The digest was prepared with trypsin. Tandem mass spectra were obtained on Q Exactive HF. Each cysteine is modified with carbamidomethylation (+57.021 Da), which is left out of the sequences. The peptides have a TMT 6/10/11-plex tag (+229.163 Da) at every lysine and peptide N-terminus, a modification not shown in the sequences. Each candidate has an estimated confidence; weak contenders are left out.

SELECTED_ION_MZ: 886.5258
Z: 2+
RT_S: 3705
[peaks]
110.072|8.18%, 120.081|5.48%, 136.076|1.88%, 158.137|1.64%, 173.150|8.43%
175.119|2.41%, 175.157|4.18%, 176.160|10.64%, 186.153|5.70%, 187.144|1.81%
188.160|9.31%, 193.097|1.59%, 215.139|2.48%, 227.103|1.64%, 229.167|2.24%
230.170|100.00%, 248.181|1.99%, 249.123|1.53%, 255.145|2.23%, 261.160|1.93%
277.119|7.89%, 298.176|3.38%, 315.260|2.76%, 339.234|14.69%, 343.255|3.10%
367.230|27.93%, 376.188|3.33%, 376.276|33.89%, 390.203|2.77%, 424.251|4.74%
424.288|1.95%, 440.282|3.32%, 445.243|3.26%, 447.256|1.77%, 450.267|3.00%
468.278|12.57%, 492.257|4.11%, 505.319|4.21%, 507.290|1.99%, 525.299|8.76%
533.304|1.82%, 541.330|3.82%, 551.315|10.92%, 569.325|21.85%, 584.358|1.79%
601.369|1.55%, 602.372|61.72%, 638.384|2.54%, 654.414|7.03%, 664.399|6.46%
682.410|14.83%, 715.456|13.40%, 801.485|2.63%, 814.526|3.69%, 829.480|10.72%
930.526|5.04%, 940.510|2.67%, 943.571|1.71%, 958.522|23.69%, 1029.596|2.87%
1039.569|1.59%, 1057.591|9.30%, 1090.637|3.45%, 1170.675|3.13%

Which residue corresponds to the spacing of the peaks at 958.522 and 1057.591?
With a residue mass of 99.068, valine (V) matches the gap of 99.069.

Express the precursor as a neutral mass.
1771.037 Da = 2 × (m/z − 1.00728).

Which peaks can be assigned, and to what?
376.276 -> y1; 505.319 -> y2; 602.372 -> y3; 715.456 -> y4; 814.526 -> y5; 943.571 -> y6; 1090.637 -> y7; 367.230 -> b1; 468.278 -> b2; 569.325 -> b3; 682.410 -> b4; 829.480 -> b5; 958.522 -> b6; 1057.591 -> b7; 1170.675 -> b8; 584.358 -> y3-H2O; 450.267 -> b2-H2O; 551.315 -> b3-H2O; 664.399 -> b4-H2O; 940.510 -> b6-H2O; 339.234 -> a1; 440.282 -> a2; 541.330 -> a3; 654.414 -> a4; 801.485 -> a5; 930.526 -> a6; 1029.596 -> a7; 187.144 -> internal TI-CO; 215.139 -> internal TI; 227.103 -> internal PE; 249.123 -> internal FE-CO; 261.160 -> internal IF; 277.119 -> internal FE; 376.188 -> internal FEV; 390.203 -> internal IFE; 110.072 -> imm(H); 120.081 -> imm(F); 230.170 -> cleaved tag

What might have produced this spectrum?
HTTIFEVLPEK (prob. 99%)

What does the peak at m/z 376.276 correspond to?
The signal at m/z 376.276 corresponds to y1, namely the last residue (K), charge 1+.

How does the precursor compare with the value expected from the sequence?
The m/z calculates to 886.5216, so the error is +4.8 ppm.